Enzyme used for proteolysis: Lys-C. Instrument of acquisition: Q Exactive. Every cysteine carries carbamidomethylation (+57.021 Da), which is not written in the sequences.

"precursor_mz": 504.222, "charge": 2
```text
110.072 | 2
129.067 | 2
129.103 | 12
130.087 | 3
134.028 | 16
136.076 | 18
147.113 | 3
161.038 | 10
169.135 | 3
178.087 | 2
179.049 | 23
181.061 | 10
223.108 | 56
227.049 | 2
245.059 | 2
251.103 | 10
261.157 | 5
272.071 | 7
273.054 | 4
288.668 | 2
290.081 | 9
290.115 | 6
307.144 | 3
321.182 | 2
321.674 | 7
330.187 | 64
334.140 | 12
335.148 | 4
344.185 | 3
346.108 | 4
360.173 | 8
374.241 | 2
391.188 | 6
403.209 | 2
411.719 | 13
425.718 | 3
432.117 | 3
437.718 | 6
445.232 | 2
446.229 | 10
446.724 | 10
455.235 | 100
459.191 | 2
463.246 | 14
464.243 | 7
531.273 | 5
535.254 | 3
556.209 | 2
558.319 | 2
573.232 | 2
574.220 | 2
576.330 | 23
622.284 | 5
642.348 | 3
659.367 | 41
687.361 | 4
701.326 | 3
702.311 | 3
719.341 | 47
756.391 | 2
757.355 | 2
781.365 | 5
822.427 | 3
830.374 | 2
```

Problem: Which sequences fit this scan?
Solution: SYT(+79.97)IRCK
Match probability: 99%

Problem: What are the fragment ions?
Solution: 147.11 = y1, 307.14 = y2, 463.25 = y3, 576.33 = y4, 288.67 = y4(2+), 251.10 = b2, 432.12 = b3, 129.10 = y1-H2O, 130.09 = y1-NH3, 290.12 = y2-NH3, 445.23 = y3-H2O, 558.32 = y4-H2O, 659.37 = y5-H3PO4, 330.19 = y5-H3PO4(2+), 822.43 = y6-H3PO4, 411.72 = y6-H3PO4(2+), 334.14 = b3-H3PO4, 223.11 = a2, 455.24 = precursor-H3PO4(2+), 136.08 = immonium Y, 335.15 = b3-H3PO4 13C, 464.24 = y3 13C

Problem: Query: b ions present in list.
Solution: b2 and b3.

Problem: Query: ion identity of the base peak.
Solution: m/z 455.235 is due to precursor-H3PO4(2+), that is, the whole peptide after loss of phosphoric acid.

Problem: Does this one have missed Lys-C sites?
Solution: There are none.

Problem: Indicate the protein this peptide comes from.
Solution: Sperm protamine P1 (Prm1, P02319), residues 43 to 49.